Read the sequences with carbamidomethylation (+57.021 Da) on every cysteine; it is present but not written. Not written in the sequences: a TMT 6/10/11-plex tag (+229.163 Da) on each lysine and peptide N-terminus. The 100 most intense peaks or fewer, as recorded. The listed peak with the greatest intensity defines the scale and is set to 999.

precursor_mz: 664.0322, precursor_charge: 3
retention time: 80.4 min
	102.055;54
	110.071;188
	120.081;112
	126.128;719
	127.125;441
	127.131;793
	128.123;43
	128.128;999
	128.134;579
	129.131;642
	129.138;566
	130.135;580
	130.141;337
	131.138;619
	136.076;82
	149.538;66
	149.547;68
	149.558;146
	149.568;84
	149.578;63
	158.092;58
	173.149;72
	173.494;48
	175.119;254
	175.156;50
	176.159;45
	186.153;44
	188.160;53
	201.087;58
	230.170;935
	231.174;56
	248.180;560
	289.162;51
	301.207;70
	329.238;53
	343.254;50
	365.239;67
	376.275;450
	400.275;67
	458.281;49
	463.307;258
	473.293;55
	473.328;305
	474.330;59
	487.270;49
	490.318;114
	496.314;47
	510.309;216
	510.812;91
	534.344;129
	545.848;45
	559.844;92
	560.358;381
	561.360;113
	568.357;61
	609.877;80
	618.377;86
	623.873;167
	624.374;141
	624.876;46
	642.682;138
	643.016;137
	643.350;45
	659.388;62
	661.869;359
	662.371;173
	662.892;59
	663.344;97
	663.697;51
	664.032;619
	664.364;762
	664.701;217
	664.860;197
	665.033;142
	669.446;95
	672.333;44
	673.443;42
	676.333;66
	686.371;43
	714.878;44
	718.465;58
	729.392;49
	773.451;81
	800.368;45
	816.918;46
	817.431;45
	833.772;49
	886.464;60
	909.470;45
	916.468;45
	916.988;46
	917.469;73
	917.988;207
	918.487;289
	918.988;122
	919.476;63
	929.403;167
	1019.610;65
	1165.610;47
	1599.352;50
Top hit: QELEREEEALASK [0.90]
Modified residues: only the fixed ones
Molecular formula: C79[13C]8H146N20[15N]2O30
Calculated monoisotopic mass: 1989.0784 Da
Mass error: -1.8 ppm
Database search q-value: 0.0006
Order not shown by the fragments: Q1-E2, L3-E4, R5-E8
Peak labels: E immonium at 102.06, reporter ion at 126.13, reporter ion at 127.13, reporter ion at 127.13, reporter ion at 128.12, reporter ion at 128.13, reporter ion at 128.13, reporter ion at 129.13, reporter ion at 129.14, reporter ion at 130.14, reporter ion at 130.14, reporter ion at 131.14, whole tag at 230.17, whole tag iso1 at 231.17, y1+ at 376.28, y2+ at 463.31, b2+ at 487.27, y3+ at 534.34, prec+++ at 664.03, prec+++ iso1 at 664.36, prec+++ iso2 at 664.70, prec+++ iso3 at 665.03, b9++ at 672.33, y5+ at 718.47, b4+ at 729.39

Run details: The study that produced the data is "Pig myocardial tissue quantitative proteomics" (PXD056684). This sample is of Sus scrofa domesticus origin. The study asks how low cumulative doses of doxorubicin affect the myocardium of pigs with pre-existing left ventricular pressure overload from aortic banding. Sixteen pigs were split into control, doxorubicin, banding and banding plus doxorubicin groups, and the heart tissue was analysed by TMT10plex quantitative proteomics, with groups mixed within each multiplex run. Recorded for this sample: strain: Large White; material: myocardial tissue. Digestion enzyme: trypsin. Fragmentation was carried out by HCD, with Orbitrap Fusion as the instrument.